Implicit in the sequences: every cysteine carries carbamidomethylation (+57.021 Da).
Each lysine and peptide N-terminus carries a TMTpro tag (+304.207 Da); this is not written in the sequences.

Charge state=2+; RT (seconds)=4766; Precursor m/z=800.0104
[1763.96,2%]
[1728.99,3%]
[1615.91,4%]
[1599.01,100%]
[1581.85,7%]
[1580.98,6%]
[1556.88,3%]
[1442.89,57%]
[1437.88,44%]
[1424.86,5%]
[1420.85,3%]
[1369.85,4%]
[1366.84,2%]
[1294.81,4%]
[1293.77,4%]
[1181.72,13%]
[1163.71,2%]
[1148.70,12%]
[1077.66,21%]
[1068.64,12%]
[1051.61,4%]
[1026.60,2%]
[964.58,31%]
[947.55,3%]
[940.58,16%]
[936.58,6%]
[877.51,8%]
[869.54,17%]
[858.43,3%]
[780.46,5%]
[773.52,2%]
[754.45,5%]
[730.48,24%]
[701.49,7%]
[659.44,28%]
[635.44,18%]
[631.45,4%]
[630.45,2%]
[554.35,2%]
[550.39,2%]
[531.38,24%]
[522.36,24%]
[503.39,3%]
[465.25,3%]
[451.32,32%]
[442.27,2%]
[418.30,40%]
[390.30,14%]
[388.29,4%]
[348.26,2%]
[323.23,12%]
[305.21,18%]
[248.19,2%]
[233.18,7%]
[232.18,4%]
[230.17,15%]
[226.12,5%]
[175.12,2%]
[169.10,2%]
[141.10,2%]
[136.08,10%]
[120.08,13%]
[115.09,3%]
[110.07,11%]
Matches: {"LLQAAYLAK": "99%"}
Mods: only the fixed ones
Chemical formula: C63[13C]14H129N13[15N]4O18
Calculated mass: 1598.0053 Da
From protein: Plexin-A2 (Plxna2, D3ZWP6)
Protein positions: 309-317
Taxon: Rattus norvegicus
Measured neutral mass: 1598.006 Da
Order not shown by the fragments: A5-Y6
Annotated peaks: y1 at 451.32 | y2 at 522.36 | y3 at 635.44 | y5 at 869.54 | y6 at 940.58 | y7 at 1068.64 | y8 at 1181.72 | b1 at 418.30 | b2 at 531.38 | b3 at 659.44 | b4 at 730.48 | b6 at 964.58 | b7 at 1077.66 | b8 at 1148.70 | y7-NH3 at 1051.61 | b6-NH3 at 947.55 | a1 at 390.30 | a2 at 503.39 | a3 at 631.45 | a6 at 936.58 | precursor at 1599.01 | Y immonium at 136.08 | intact tag at 305.21

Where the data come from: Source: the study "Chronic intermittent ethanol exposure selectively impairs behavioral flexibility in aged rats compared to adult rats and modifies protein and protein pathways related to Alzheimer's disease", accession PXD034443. Organism of origin: Rattus norvegicus. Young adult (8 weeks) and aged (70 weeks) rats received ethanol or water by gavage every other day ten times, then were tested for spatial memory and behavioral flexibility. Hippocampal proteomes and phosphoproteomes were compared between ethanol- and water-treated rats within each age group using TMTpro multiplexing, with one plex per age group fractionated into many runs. Conditions of this sample: material: hippocampus; time: young adult (8 weeks old at start); tmt mix: ethanol gavage and water gavage rats; fraction: 24. Proteolytic enzyme: trypsin. The mass spectrometer used for acquisition was Q Exactive HF.